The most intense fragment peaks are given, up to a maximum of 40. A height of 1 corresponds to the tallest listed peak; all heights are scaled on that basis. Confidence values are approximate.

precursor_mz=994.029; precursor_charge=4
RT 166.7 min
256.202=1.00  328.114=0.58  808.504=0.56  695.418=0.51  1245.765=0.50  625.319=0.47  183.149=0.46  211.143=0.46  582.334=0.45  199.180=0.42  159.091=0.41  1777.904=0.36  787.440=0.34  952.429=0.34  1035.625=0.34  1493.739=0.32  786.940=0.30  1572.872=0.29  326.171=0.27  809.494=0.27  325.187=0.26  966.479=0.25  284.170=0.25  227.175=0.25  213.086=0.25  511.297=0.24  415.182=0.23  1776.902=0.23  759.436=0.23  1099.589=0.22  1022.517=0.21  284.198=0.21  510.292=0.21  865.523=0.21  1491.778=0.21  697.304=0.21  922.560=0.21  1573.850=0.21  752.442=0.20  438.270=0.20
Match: LIWTIAEH[Carbamidomethyl]IDLEGLDPLLADDPDDPLNIIIANIHK - less likely; else LIWTIAE[Carbamidomethyl]HIDLEGLDPLLADDPDDPLNIIIANIHK - less likely
The site of the modification is ambiguous.
Measured neutral mass: 3972.087 Da
Interpreted peaks under the best match: 328.114: int. DDP, 808.504: y7, 695.418: y6, 1245.765: y11, 625.319: y17^3, 183.149: int. PL-CO, 211.143: int. PL, 582.334: y5, 199.180: a2, 159.091: immonium W, 1777.904: b15 13C, 787.440: y14^2 13C, 1035.625: y9, 786.940: y14^2, 1572.872: y14, 326.171: int. LDP, 325.187: int. PLN, 284.170: y2, 227.175: b2, 213.086: int. DP, 511.297: y4, 415.182: int. DLEG, 1776.902: b15, 510.292: int. PLLAD, 1491.778: b12, 438.270: int. PLNI

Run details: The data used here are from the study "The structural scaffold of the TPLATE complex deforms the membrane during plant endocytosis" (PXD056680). The sample under study is from Arabidopsis thaliana. Peptides were generated by digestion with trypsin.